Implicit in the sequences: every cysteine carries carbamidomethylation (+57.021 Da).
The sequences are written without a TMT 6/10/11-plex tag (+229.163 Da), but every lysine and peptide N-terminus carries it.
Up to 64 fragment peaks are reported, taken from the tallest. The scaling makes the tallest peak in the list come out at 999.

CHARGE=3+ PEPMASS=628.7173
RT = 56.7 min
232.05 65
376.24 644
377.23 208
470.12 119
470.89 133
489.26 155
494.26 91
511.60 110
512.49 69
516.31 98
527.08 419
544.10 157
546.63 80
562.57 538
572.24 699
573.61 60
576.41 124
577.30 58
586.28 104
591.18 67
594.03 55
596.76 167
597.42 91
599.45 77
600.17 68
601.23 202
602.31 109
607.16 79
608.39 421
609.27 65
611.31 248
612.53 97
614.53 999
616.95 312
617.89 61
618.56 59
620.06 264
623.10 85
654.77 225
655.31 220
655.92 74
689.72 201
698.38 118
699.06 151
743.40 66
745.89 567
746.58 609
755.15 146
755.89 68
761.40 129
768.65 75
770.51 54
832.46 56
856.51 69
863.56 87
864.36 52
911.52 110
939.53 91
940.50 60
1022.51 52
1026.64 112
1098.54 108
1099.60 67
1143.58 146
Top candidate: GSIGGPAAVLAQGSIK (firm)
Molecular formula: C78[13C]8H148N20[15N]2O24; Mass error: +2.9 ppm; Share of listed intensity explained: 36%; Bonds covered: 9 of 15; Organism: Escherichia coli; Measured neutral mass: 1883.130 Da; Peptide ends: one end was not made by the enzyme
Peak assignments: 376.24 = y1, 489.26 = y2, 576.41 = y3, 761.40 = y5, 832.46 = y6, 594.03 = y10^2, 755.89 = y14^2, 601.23 = b5, 698.38 = b6, 939.53 = b9, 470.12 = b9^2, 527.08 = b10^2, 562.57 = b11^2, 654.77 = b13^2, 755.15 = b15^2, 743.40 = y5-18, 745.89 = b15-18^2, 377.23 = y1+i, 577.30 = y3+i, 940.50 = b9+i

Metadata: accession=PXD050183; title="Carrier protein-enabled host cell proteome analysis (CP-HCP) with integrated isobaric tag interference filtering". The specimen is from Escherichia coli. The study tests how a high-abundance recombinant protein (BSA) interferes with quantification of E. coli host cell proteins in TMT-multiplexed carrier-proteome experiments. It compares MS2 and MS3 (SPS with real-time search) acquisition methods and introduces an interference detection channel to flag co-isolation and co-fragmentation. The sample: strain: DH5-alpha; material: cell lysate digest; medium: LB broth. The digesting enzyme was trypsin. For these measurements the instrument was Orbitrap Fusion and fragmentation was done by CID. MS2 resolution: low (0.5 m/z tolerance).